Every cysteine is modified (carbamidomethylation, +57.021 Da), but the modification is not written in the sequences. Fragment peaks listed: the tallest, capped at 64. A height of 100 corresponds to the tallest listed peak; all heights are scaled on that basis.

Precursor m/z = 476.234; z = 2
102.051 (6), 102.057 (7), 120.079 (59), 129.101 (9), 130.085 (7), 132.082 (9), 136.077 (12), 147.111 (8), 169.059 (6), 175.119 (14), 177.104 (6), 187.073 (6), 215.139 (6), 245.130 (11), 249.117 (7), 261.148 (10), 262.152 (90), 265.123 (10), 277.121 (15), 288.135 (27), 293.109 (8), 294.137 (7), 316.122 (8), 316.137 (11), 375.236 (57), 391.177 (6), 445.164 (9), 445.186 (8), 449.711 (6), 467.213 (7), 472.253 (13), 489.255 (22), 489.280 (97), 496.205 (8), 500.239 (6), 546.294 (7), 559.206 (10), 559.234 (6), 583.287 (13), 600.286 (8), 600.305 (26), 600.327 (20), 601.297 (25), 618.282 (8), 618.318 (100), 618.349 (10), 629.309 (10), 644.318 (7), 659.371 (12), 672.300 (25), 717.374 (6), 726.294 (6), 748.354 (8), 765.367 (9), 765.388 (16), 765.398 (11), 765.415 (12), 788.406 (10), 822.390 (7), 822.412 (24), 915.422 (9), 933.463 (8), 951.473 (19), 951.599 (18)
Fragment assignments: Imm-F 120.079, b2-H2O 169.059, y1 175.119, b2 187.073, y2 262.152, y3 375.236, y4-NH3 472.253, y4 489.280, b5-H2O 559.206, y5-H2O 600.305, y5-NH3 601.297, y5 618.318, b6-H2O 672.300, y6-NH3 748.354, y6 765.388, y7 822.412
Candidate peptides:
1. EGFENISR, probability 99%
PTMs: none; Molecular formula: C40H62N12O15; Monoisotopic mass: 950.4458 Da; Intensity explained: 55%; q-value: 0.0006; Neutral mass: 950.453 Da

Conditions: Sample source (organism): Strongyloides stercoralis. The study characterises the proteome of Strongyloides stercoralis infective third-stage larvae (iL3) cultured from the stool of an infected person. Identified proteins were annotated by GO and InterPro terms and screened for low homology and predicted B-cell epitopes to propose serodiagnostic candidates. There is no comparison between conditions. Sample conditions: material: infective third-stage larvae (iL3); time: 3 days agar plate culture; extract: RapiGest SF in TEAB lysate, tryptic digest. For digestion, trypsin was used. Mass spectrometer used: TripleTOF 5600.